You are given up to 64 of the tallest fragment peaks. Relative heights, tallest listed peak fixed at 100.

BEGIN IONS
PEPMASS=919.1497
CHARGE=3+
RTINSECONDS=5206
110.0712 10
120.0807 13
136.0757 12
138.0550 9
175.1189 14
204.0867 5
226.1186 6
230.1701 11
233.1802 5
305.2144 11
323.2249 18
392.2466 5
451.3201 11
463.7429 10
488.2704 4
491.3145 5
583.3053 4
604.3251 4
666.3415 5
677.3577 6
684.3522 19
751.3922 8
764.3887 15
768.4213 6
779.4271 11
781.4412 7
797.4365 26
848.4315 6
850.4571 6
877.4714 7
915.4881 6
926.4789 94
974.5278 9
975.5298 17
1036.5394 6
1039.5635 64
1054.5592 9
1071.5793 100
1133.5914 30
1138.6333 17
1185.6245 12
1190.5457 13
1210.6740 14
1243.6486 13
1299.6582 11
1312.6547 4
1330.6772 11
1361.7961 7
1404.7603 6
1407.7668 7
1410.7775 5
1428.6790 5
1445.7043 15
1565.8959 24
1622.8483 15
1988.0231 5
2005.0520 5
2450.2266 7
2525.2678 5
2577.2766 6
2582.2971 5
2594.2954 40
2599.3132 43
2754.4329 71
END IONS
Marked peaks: 175.1189 y1 +R | 604.3251 y5 | 751.3922 y6 +F | 850.4571 y7 +V | 1036.5394 y8 +W | 1133.5914 y9 +P | 1565.8959 y10 +K(tmtpro) | 1988.0231 y13 +FC(cam)D | 392.2466 b1 +(tmtpro)-S | 491.3145 b2 +V | 768.4213 b4 +YN | 915.4881 b5 +F | 1190.5457 b7 +C(cam)D | 1622.8483 b8 +K(tmtpro) | 2005.0520 b11 +PWV | 120.0807 immonium F | 136.0757 immonium Y | 305.2144 intact tag
Suggested sequence: (tmtpro)-SVYNFC(cam)DK(tmtpro)PWVFAQMVR
Confidence: 99%
Mods: a TMTpro tag on the N-terminus, carbamidomethylation on C6 and a TMTpro tag on K8; Calculated monoisotopic mass: 2754.4271 Da; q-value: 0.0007; Species: Rattus norvegicus; Specificity: one end was not made by the enzyme; Residues the ladder does not order: Y3-N4, C6-D7, A13-V16

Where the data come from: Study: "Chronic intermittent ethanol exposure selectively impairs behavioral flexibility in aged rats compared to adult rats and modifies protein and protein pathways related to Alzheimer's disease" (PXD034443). The sample was obtained from Rattus norvegicus. Sample details: material: hippocampus; time: young adult (8 weeks old at start); tmt mix: ethanol gavage and water gavage rats; fraction: 20. Protein digestion was performed with trypsin. Which instrument? Q Exactive HF.